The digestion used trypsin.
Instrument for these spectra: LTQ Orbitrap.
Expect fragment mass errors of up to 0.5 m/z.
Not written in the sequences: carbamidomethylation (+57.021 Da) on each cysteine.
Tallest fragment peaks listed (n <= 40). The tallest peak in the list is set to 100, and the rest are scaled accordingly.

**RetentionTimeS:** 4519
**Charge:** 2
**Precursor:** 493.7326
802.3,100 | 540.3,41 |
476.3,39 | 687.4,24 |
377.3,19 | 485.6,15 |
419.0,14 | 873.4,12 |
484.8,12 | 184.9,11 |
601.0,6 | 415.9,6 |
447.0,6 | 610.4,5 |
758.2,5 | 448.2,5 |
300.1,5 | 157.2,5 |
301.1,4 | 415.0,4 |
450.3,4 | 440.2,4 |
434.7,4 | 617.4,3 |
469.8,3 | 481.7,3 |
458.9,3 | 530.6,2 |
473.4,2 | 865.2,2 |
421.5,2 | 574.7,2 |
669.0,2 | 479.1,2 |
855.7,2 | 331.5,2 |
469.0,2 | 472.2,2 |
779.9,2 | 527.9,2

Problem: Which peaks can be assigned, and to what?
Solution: 377.3: y3; 540.3: y4; 687.4: y5; 802.3: y6; 873.4: y7; 184.9: b2; 300.1: b3; 610.4: b5; 484.8: precursor-H2O^2+; 485.6: precursor-NH3^2+

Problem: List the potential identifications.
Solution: {"LADFYSDR": "very strong"}